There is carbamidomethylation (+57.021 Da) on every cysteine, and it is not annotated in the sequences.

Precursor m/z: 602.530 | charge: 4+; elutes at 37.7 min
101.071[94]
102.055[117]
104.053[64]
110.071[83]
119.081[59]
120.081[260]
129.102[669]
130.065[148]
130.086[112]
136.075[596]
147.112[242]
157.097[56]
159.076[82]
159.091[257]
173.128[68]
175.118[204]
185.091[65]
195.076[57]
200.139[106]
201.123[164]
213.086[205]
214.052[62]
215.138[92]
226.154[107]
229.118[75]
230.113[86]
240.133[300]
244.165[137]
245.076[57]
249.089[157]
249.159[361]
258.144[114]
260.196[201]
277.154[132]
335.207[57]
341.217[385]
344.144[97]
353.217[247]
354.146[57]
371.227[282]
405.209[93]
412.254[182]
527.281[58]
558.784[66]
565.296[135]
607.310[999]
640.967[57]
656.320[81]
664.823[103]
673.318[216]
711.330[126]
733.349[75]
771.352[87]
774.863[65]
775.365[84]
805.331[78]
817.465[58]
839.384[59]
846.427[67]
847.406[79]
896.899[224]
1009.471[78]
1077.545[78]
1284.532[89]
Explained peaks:
147.11 y1
244.17 y2
341.22 y3
412.25 y4
527.28 y5
656.32 y6
771.35 y7
1284.53 y11
258.14 b2
371.23 b3
129.10 y1-H2O
130.09 y1-NH3
226.15 y2-H2O
240.13 b2-H2O
353.22 b3-H2O
565.30 b5-H2O
102.06 a1
159.09 imm. W
Likeliest peptide: EKIPDPDAEKPDDWDEDAPPK (0.99)
Mods: none
Elemental formula: C105H155N25O40
Calculated monoisotopic mass: 2406.0863 Da
Backbone bonds with an ion: 10 of 20
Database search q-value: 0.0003
Protein: Calnexin-like (LOC116292589, A0A6P8HHA9)
Neutral mass: 2406.091 Da

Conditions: Taxonomy: Actinia fragacea. Proteome survey of the sea anemone Actinia fragacea, comparing the venomous nematocyst extract with four tissues (acrorhagi, tentacles, mesenteric filaments, column) and mucus secretion. Nematocysts were isolated from pooled tentacles of specimen batches, and tissues and mucus were dissected from three specimens, to catalogue toxins, antimicrobial peptides and other bioactive proteins. Sample details: material: nematocysts; extract: SDT buffer protein extract, trypsin digest. Digestion protease: trypsin. The mass spectrometer used for acquisition was Q Exactive HF.